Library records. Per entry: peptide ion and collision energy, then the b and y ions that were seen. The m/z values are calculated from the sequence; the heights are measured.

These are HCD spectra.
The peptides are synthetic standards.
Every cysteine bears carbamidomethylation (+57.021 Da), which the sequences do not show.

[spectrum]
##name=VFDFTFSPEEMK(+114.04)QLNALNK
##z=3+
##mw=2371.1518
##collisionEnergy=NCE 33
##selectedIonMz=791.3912
| peak_mz | RelativeIntensity | Annotation |
| :-: | :-: | :-: |
| 764.8931 | 100 | y12(2+) |
| 362.1711 | 62 | b3 |
| 1528.7788 | 61 | y12 |
| 261.1557 | 57 | y2 |
| 247.1441 | 52 | b2 |
| 808.4091 | 52 | y13(2+) |
| 559.3198 | 44 | y5 |
| 672.4039 | 28 | y6 |
| 1042.6003 | 28 | y8 |
| 445.2769 | 22 | y4 |
| 932.4671 | 21 | y15(2+) |
| 374.2398 | 20 | y3 |
| 1173.6409 | 20 | y9 |
| 1302.6835 | 18 | y10 |
| 1615.8108 | 16 | y13 |
| 881.9432 | 14 | y14(2+) |
| 147.1128 | 12 | y1 |
| 1006.0013 | 10 | y16(2+) |
| 1431.7261 | 9 | y11 |
| 521.8038 | 7 | y8(2+) |
| 587.3240 | 7 | y9(2+) |

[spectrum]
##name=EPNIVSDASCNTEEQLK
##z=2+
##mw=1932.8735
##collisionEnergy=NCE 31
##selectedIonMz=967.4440
| peak_mz | RelativeIntensity | Annotation |
| :-: | :-: | :-: |
| 1381.5900 | 100 | y12 |
| 1480.6584 | 44 | y13 |
| 1108.4939 | 42 | y9 |
| 1179.5310 | 34 | y10 |
| 1294.5580 | 29 | y11 |
| 341.1456 | 25 | b3 |
| 454.2296 | 23 | b4 |
| 517.2980 | 21 | y4 |
| 1021.4619 | 21 | y8 |
| 553.2980 | 14 | b5 |
| 861.4312 | 14 | y7 |
| 646.3406 | 12 | y5 |
| 747.3883 | 12 | y6 |
| 388.2554 | 11 | y3 |
| 260.1969 | 10 | y2 |
| 227.1026 | 8 | b2 |
| 147.1128 | 7 | y1 |
| 640.3301 | 1 | b6 |
| 826.3941 | 1 | b8 |
| 902.9227 | 1 | y16(2+) |
| 1593.7424 | 1 | y14 |

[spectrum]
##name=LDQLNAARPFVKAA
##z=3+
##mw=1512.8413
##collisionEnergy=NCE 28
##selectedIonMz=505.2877
| peak_mz | RelativeIntensity | Annotation |
| :-: | :-: | :-: |
| 700.8859 | 100 | y13(2+) |
| 643.3724 | 63 | y12(2+) |
| 522.8011 | 53 | y10(2+) |
| 579.3431 | 53 | y11(2+) |
| 229.1183 | 37 | b2 |
| 357.1768 | 31 | b3 |
| 289.1870 | 17 | y3 |
| 161.0921 | 16 | y2 |
| 465.7796 | 15 | y9(2+) |
| 430.2610 | 12 | y8(2+) |
| 632.3766 | 11 | y6 |
| 1044.5948 | 9 | y10 |
| 535.3239 | 8 | y5 |
| 470.2609 | 7 | b4 |
| 859.5148 | 5 | y8 |
| 930.5519 | 5 | y9 |
| 394.7425 | 4 | y7(2+) |
| 1157.6790 | 3 | y11 |
| 316.6920 | 2 | y6(2+) |
| 388.2554 | 2 | y4 |
| 788.4777 | 2 | y7 |
| 882.4792 | 2 | b8 |
| 441.7432 | 1 | b8(2+) |

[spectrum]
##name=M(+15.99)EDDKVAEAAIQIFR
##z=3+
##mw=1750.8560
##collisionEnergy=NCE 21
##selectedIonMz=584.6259
| peak_mz | RelativeIntensity | Annotation |
| :-: | :-: | :-: |
| 563.3300 | 100 | y4 |
| 538.7319 | 84 | b10(2+) |
| 676.4141 | 60 | y5 |
| 503.2133 | 59 | b9(2+) |
| 747.4512 | 36 | y6 |
| 435.2714 | 35 | y3 |
| 1076.4564 | 32 | b10 |
| 595.2739 | 27 | b11(2+) |
| 338.7107 | 23 | y5(2+) |
| 659.3032 | 22 | b12(2+) |
| 467.6948 | 21 | b8(2+) |
| 322.1874 | 18 | y2 |
| 738.3963 | 17 | y13(2+) |
| 818.4883 | 17 | y7 |
| 409.7478 | 11 | y7(2+) |
| 1005.4194 | 11 | b9 |
| 934.3823 | 10 | b8 |
| 282.1686 | 8 | y4(2+) |
| 374.2292 | 8 | y6(2+) |
| 715.8452 | 8 | b13(2+) |
| 805.3397 | 8 | b7 |
| 277.0853 | 7 | b2 |
| 175.1190 | 6 | y1 |
| 403.1735 | 6 | b7(2+) |
| 947.5309 | 6 | y8 |
| 802.9175 | 5 | y14(2+) |
| 474.2691 | 4 | y8(2+) |
| 734.3026 | 4 | b6 |
| 1189.5405 | 4 | b11 |
| 680.8828 | 3 | y12(2+) |
| 789.3795 | 3 | b14(2+) |
| 1018.5680 | 2 | y9 |
| 507.1392 | 1 | b4 |
| 509.7876 | 1 | y9(2+) |
| 635.2341 | 1 | b5 |

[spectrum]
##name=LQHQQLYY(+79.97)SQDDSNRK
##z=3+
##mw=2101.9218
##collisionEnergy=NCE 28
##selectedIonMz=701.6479
| peak_mz | RelativeIntensity | Annotation |
| :-: | :-: | :-: |
| 621.2712 | 100 | b9(2+) |
| 931.3969 | 66 | y14(2+) |
| 734.3428 | 41 | y6 |
| 949.4333 | 37 | y8 |
| 504.2889 | 30 | y4 |
| 748.4100 | 29 | b6 |
| 911.4734 | 28 | b7 |
| 619.3158 | 25 | y5 |
| 242.1499 | 20 | b2 |
| 367.6750 | 19 | y6(2+) |
| 507.2674 | 19 | b4 |
| 310.1616 | 13 | y5(2+) |
| 678.2668 | 13 | y10(2+) |
| 379.2088 | 12 | b3 |
| 475.2203 | 12 | y8(2+) |
| 252.6481 | 11 | y4(2+) |
| 862.4013 | 10 | y7 |
| 1192.4630 | 10 | y9 |
| 635.3260 | 9 | b5 |
| 577.7551 | 8 | b8(2+) |

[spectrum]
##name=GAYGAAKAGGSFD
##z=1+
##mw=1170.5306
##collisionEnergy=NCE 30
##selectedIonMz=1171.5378
| peak_mz | RelativeIntensity | Annotation |
| :-: | :-: | :-: |
| 690.3569 | 100 | b8 |
| 681.3203 | 79 | y7 |
| 491.2249 | 59 | b6 |
| 420.1878 | 42 | b5 |
| 752.3574 | 35 | y8 |
| 619.3198 | 30 | b7 |
| 880.4159 | 25 | y10 |
| 747.3784 | 22 | b9 |
| 349.1506 | 17 | b4 |
| 804.3999 | 17 | b10 |
| 1043.4792 | 14 | y11 |
| 292.1292 | 12 | b3 |

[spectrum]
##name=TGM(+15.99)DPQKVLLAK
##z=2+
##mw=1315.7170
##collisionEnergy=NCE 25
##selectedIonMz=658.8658
| peak_mz | RelativeIntensity | Annotation |
| :-: | :-: | :-: |
| 896.5928 | 100 | y8 |
| 421.1388 | 79 | b4 |
| 218.1499 | 77 | y2 |
| 1099.5817 | 54 | b10 |
| 147.1128 | 51 | y1 |
| 1170.6188 | 45 | b11 |
| 579.8312 | 37 | y10(2+) |
| 986.4976 | 37 | b9 |
| 331.2340 | 34 | y3 |
| 608.3419 | 31 | y11(2+) |
| 444.3181 | 26 | y4 |
| 873.4135 | 24 | b8 |
| 1011.6197 | 24 | y9 |
| 493.7524 | 20 | b9(2+) |
| 448.8000 | 19 | y8(2+) |
| 550.2944 | 15 | b10(2+) |
| 543.3865 | 12 | y5 |
| 306.1118 | 10 | b3 |
| 437.2104 | 10 | b8(2+) |
| 585.8130 | 8 | b11(2+) |
| 646.2501 | 7 | b6 |
| 671.4814 | 7 | y6 |
| 506.3135 | 6 | y9(2+) |
| 774.3451 | 6 | b7 |
| 159.0764 | 4 | b2 |
| 799.5400 | 4 | y7 |
| 1158.6552 | 2 | y10 |

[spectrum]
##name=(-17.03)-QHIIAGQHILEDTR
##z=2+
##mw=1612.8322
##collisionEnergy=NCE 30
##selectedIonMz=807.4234
| peak_mz | RelativeIntensity | Annotation |
| :-: | :-: | :-: |
| 276.1666 | 100 | y2 |
| 362.1823 | 97 | b3 |
| 249.0982 | 83 | b2 |
| 1139.5803 | 65 | y10 |
| 1068.5432 | 54 | y9 |
| 475.2664 | 40 | b4 |
| 883.4632 | 27 | y7 |
| 1252.6644 | 27 | y11 |
| 1338.6801 | 23 | b12 |
| 633.3203 | 22 | y5 |
| 546.3035 | 21 | b5 |
| 626.8359 | 15 | y11(2+) |
| 746.4043 | 13 | y6 |
| 868.4424 | 13 | b8 |
| 981.5265 | 11 | b9 |
| 391.1936 | 10 | y3 |
| 683.3779 | 10 | y12(2+) |
| 520.2361 | 9 | y4 |
| 731.3835 | 8 | b7 |
| 1011.5218 | 8 | y8 |
| 570.2938 | 6 | y10(2+) |
| 603.3250 | 6 | b6 |
| 175.1190 | 5 | y1 |
| 1094.6106 | 5 | b10 |
| 1223.6531 | 4 | b11 |
| 1365.7485 | 4 | y12 |
| 534.7753 | 2 | y9(2+) |
| 442.2352 | 1 | y7(2+) |

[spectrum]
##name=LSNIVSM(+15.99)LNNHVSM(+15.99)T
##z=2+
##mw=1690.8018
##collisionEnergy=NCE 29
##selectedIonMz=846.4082
| peak_mz | RelativeIntensity | Annotation |
| :-: | :-: | :-: |
| 315.1663 | 100 | b3 |
| 1165.4977 | 55 | y10 |
| 428.2504 | 47 | b4 |
| 1264.5660 | 32 | y11 |
| 818.3461 | 16 | y7 |
| 931.4302 | 14 | y8 |
| 527.3188 | 13 | b5 |
| 590.2603 | 12 | y5 |
| 354.1329 | 10 | y3 |
| 704.3032 | 10 | y6 |
| 267.1009 | 9 | y2 |
| 1078.4656 | 9 | y9 |
| 201.1234 | 8 | b2 |
| 453.2014 | 3 | y4 |
| 761.3862 | 3 | b7 |
| 1239.6150 | 3 | b11 |
| 1338.6835 | 3 | b12 |
| 1377.6501 | 3 | y12 |
| 583.2524 | 2 | y10(2+) |
| 689.3287 | 2 | y12(2+) |
| 1425.7155 | 2 | b13 |
| 632.7867 | 1 | y11(2+) |
| 746.3502 | 1 | y13(2+) |
| 786.8791 | 1 | b14(2+) |
| 789.8661 | 1 | y14(2+) |
| 874.4703 | 1 | b8 |

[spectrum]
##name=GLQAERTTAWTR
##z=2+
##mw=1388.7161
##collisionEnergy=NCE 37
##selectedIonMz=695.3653
| peak_mz | RelativeIntensity | Annotation |
| :-: | :-: | :-: |
| 175.1190 | 100 | y1 |
| 735.3784 | 33 | y6 |
| 928.4847 | 28 | b9 |
| 299.1714 | 25 | b3 |
| 171.1128 | 23 | b2 |
| 446.2434 | 20 | y7(2+) |
| 634.3307 | 20 | y5 |
| 533.2831 | 15 | y4 |
| 276.1666 | 13 | y2 |
| 462.2459 | 13 | y3 |
| 1114.5640 | 12 | b10 |
| 655.3522 | 10 | b6 |
| 857.4476 | 8 | b8 |
| 370.2085 | 7 | b4 |
| 546.2833 | 5 | y9(2+) |
| 756.3999 | 5 | b7 |
| 1215.6117 | 5 | b11 |
| 499.2511 | 3 | b5 |
| 610.3126 | 3 | y10(2+) |

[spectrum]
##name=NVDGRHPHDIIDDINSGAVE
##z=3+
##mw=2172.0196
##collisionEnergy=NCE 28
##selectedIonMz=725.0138
| peak_mz | RelativeIntensity | Annotation |
| :-: | :-: | :-: |
| 963.9563 | 100 | b18(2+) |
| 742.8475 | 83 | b13(2+) |
| 799.3895 | 58 | b14(2+) |
| 148.0604 | 52 | y1 |
| 247.1288 | 48 | y2 |
| 928.4377 | 46 | b17(2+) |
| 856.4109 | 34 | b15(2+) |
| 571.2785 | 17 | b10(2+) |
| 685.3340 | 15 | b12(2+) |
| 514.7365 | 11 | b9(2+) |
| 679.3270 | 11 | b6 |
| 627.8206 | 9 | b11(2+) |
| 899.9270 | 9 | b16(2+) |
| 1013.4905 | 9 | b19(2+) |
| 913.4387 | 6 | b8 |
| 1028.4657 | 6 | b9 |
| 214.1186 | 3 | b2 |
| 542.2681 | 3 | b5 |
| 689.3464 | 3 | y7 |
| 804.3734 | 3 | y8 |
| 462.2195 | 2 | y5 |
| 576.2624 | 2 | y6 |

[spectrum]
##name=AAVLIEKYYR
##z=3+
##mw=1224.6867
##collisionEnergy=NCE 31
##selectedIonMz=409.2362
| peak_mz | RelativeIntensity | Annotation |
| :-: | :-: | :-: |
| 758.3832 | 100 | y5 |
| 871.4672 | 65 | y6 |
| 629.3406 | 52 | y4 |
| 492.7793 | 45 | y7(2+) |
| 436.2372 | 35 | y6(2+) |
| 501.2456 | 32 | y3 |
| 143.0815 | 26 | b2 |
| 984.5513 | 24 | y7 |
| 175.1190 | 13 | y1 |
| 542.3135 | 12 | y8(2+) |
| 338.1823 | 10 | y2 |
| 379.6952 | 7 | y5(2+) |
| 577.8320 | 7 | y9(2+) |
| 242.1499 | 6 | b3 |
| 315.1739 | 4 | y4(2+) |

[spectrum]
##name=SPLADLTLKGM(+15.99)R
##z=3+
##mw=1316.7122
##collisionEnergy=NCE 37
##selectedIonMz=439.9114
| peak_mz | RelativeIntensity | Annotation |
| :-: | :-: | :-: |
| 379.1758 | 100 | y3 |
| 507.2708 | 90 | y4 |
| 185.0921 | 81 | b2 |
| 620.3549 | 62 | y5 |
| 721.4025 | 62 | y6 |
| 175.1190 | 55 | y1 |
| 510.7790 | 50 | y9(2+) |
| 417.7469 | 38 | y7(2+) |
| 361.2049 | 29 | y6(2+) |
| 475.2604 | 21 | y8(2+) |
| 567.3210 | 21 | y10(2+) |
| 254.1390 | 17 | y4(2+) |
| 949.5135 | 17 | y8 |
| 298.1761 | 14 | b3 |
| 834.4866 | 14 | y7 |
| 310.6811 | 12 | y5(2+) |
| 484.2402 | 12 | b5 |
| 369.2133 | 10 | b4 |
| 470.2791 | 10 | b9(2+) |
| 1020.5507 | 7 | y9 |
| 322.1544 | 5 | y2 |
| 939.5510 | 5 | b9 |

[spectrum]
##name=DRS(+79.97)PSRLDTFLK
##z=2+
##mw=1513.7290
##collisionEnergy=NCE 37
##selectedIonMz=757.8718
| peak_mz | RelativeIntensity | Annotation |
| :-: | :-: | :-: |
| 1076.6099 | 100 | y9 |
| 147.1128 | 70 | y1 |
| 260.1969 | 51 | y2 |
| 508.3130 | 45 | y4 |
| 439.1337 | 44 | b3 |
| 504.2189 | 34 | b8(2+) |
| 272.1353 | 33 | b2 |
| 628.2770 | 26 | b10(2+) |
| 623.3399 | 15 | y5 |
| 1007.4306 | 12 | b8 |
| 407.2653 | 11 | y3 |
| 684.8190 | 11 | b11(2+) |
| 446.7055 | 9 | b7(2+) |
| 736.4240 | 9 | y6 |
| 1255.5468 | 7 | b10 |